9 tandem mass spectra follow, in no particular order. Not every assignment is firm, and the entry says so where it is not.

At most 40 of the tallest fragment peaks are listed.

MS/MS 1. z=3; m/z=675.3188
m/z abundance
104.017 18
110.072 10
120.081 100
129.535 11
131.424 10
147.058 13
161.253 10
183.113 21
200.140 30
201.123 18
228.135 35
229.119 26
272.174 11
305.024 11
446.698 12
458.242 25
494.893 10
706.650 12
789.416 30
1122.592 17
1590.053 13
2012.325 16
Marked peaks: 458.242 is y(4)+; 789.416 is y(7)+; 229.119 is b(2)+; 201.123 is a(2)+; 200.140 is internal-VQ-CO; 228.135 is internal-VQ; 110.072 is Imm-H; 120.081 is Imm-F
Candidates: {"IDVQDLDC[+71.0371]DFFALSSHK": 0.60, "anything else": 0.40}
Measured neutral mass: 2022.935 Da

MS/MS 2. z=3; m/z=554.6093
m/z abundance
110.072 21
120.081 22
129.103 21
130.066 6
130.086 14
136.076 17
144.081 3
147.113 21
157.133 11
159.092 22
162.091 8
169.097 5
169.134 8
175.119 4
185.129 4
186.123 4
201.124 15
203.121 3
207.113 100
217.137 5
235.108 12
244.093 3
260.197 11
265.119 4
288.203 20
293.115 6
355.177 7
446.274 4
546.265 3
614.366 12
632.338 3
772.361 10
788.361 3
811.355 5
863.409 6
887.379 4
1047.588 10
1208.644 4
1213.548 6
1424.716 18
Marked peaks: 175.119 is y(1)+; 546.265 is y(4)+; 772.361 is y(6)+; 887.379 is y(7)+; 185.129 is b(2)+; 265.119 is y(4)-NH3++; 157.133 is a(2)+; 136.076 is Imm-Y
Candidates: {"ALYELGKDPENEQR": 0.90}
Modified residues: none
Formula: C71H112N20O26
Mass error: +0.2 ppm
Intensity explained: 12%
Backbone bonds with an ion: 5 of 13
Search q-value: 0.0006
Taxon: Bacillus subtilis
Measured neutral mass: 1660.806 Da

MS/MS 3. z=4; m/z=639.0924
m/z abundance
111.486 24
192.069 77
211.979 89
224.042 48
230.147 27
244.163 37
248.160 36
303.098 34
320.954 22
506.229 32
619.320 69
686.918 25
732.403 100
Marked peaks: 248.160 is y(2)+; 506.229 is b(4)+; 619.320 is b(5)+; 732.403 is b(6)+; 230.147 is y(2)-H2O+
Candidates: {"RYADIIIPEGGQNHVAIDLMVTK": 0.60, "anything else": 0.40}
Measured neutral mass: 2552.340 Da

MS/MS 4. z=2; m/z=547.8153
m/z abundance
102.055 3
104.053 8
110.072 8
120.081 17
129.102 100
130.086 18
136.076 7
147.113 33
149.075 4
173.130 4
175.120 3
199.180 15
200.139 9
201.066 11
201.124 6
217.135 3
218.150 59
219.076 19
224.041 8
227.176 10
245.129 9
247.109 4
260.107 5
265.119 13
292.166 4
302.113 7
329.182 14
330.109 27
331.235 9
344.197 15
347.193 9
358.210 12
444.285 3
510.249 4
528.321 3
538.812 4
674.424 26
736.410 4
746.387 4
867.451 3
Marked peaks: 147.113 is y(1)+; 218.150 is y(2)+; 331.235 is y(3)+; 674.424 is y(6)+; 129.102 is y(1)-H2O+; 130.086 is y(1)-NH3+; 200.139 is y(2)-H2O+; 201.124 is y(2)-NH3+; 746.387 is b(6)-H2O+; 102.055 is a(1)+; 265.119 is a(2)+; 538.812 is p-H2O++; 344.197 is internal-PFV; 528.321 is internal-PFVIA; 120.081 is Imm-F; 136.076 is Imm-Y
Candidates: {"EYKPFVIAK": 0.99}
Modified residues: none
Formula: C54H83N11O13
Mass error: -1.0 ppm
Intensity explained: 62%
Backbone bonds with an ion: 4 of 8
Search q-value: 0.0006
Taxon: Bacillus subtilis
Measured neutral mass: 1093.616 Da

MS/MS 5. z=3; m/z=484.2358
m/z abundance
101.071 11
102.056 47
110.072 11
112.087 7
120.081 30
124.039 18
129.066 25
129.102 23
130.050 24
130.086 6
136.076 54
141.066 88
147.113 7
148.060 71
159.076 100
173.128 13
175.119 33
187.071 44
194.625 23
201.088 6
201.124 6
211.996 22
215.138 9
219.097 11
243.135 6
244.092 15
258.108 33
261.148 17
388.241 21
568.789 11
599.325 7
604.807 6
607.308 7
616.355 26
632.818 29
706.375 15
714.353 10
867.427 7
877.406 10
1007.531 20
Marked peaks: 175.119 is y(1)+; 388.241 is y(3)+; 194.625 is y(3)++; 616.355 is y(5)+; 1007.531 is y(8)+; 568.789 is y(9)++; 632.818 is y(11)++; 187.071 is b(2)+; 244.092 is b(3)+; 243.135 is y(4)-H2O++; 599.325 is y(5)-NH3+; 714.353 is y(6)-NH3+; 159.076 is a(2)+; 101.071 is internal-GA-CO; 129.066 is internal-GA; 201.088 is internal-AE; 258.108 is internal-EGA; 102.056 is Imm-E; 112.087 is Imm-R-NH3; 136.076 is Imm-Y
Candidates: {"GEGAELYDLDGRR": 0.99}
Modified residues: none
Formula: C60H95N19O23
Mass error: +0.5 ppm
Intensity explained: 57%
Backbone bonds with an ion: 7 of 12
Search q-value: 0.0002
Taxon: Bacillus subtilis
Measured neutral mass: 1449.686 Da

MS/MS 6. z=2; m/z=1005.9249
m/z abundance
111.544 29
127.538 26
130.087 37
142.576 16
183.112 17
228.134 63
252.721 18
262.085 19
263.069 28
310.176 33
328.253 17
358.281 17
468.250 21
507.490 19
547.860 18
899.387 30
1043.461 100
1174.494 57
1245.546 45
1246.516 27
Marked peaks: 310.176 is y(2)+; 468.250 is y(4)+; 1043.461 is y(10)+; 1174.494 is y(11)+; 1245.546 is y(12)+; 228.134 is b(2)+; 130.087 is y(1)-NH3+; 262.085 is internal-NM[+15.9949]; 263.069 is internal-M[+15.9949]D
Candidates: {"LNM[+15.9949]DEFAMGSSTENSAYK": 0.90}
Modified residues: oxidation on M3
Formula: C83H127N21O33S2
Mass error: +0.3 ppm
Intensity explained: 63%
Backbone bonds with an ion: 6 of 17
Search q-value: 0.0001
Taxon: Bacillus subtilis
Measured neutral mass: 2009.835 Da

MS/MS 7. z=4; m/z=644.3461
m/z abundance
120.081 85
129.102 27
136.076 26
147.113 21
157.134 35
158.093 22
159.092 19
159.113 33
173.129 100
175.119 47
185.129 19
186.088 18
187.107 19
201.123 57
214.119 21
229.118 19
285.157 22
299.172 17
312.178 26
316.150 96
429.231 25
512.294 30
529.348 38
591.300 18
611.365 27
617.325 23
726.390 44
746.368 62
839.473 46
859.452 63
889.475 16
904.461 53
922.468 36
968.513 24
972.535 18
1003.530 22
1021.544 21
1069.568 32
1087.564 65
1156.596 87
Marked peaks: 175.119 is y(1)+; 312.178 is y(2)+; 512.294 is y(4)+; 611.365 is y(5)+; 726.390 is y(6)+; 839.473 is y(7)+; 968.513 is y(8)+; 1069.568 is y(9)+; 1156.596 is y(10)+; 187.107 is b(2)+; 922.468 is b(11)+; 1021.544 is b(12)+; 158.093 is y(1)-NH3+; 904.461 is b(11)-H2O+; 1003.530 is b(12)-H2O+; 859.452 is b(19)-H2O++; 159.113 is a(2)+; 157.134 is internal-AL-CO; 173.129 is internal-LS-CO; 185.129 is internal-AL; 186.088 is internal-NA; 201.123 is internal-LS; 214.119 is internal-VN; 229.118 is internal-LD; 285.157 is internal-VNA; 299.172 is internal-NAL; 316.150 is internal-DVT; 429.231 is internal-LDVT
Candidates: {"VSGGLHGVGASVVNALSTELDVTVHR": 0.90}
Modified residues: none
Formula: C110H184N34O37
Mass error: -0.3 ppm
Intensity explained: 72%
Backbone bonds with an ion: 12 of 25
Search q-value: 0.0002
Taxon: Bacillus subtilis
Measured neutral mass: 2573.355 Da

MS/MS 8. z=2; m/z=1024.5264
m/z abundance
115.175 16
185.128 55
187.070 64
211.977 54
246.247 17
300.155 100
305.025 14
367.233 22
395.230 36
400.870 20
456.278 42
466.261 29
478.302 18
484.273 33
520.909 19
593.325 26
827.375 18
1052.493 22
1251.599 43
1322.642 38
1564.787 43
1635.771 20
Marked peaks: 478.302 is y(4)+; 593.325 is y(5)+; 1251.599 is y(11)+; 1322.642 is y(12)+; 1564.787 is y(14)+; 187.070 is b(2)+; 300.155 is b(3)+; 484.273 is b(5)+; 395.230 is b(4)-H2O+; 466.261 is b(5)-H2O+; 456.278 is a(5)+; 185.128 is internal-LA
Candidates: {"EGLLALEASIEDVDDAFLK": 0.90}
Modified residues: none
Formula: C91H146N20O33
Mass error: +1.0 ppm
Intensity explained: 70%
Backbone bonds with an ion: 7 of 18
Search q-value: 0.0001
Taxon: Bacillus subtilis
Measured neutral mass: 2047.038 Da

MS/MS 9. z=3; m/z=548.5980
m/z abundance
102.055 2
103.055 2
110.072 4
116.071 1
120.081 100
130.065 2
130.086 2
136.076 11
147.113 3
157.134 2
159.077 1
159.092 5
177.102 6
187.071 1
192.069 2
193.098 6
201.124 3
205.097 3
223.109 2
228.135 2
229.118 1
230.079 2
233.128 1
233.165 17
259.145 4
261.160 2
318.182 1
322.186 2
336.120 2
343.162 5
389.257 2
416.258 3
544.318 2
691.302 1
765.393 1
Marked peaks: 416.258 is y(4)+; 544.318 is y(5)+; 336.120 is b(3)+; 193.098 is a(2)+; 136.076 is Imm-Y; 159.092 is Imm-W
Candidates: {"GYDAVSYTGWQAGIR": 0.60, "anything else": 0.40}
Measured neutral mass: 1642.772 Da

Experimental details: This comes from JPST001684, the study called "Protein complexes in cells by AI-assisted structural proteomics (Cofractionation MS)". Organism of origin: Bacillus subtilis subsp. subtilis str. 168. Protease used: trypsin. The instrument was Q Exactive.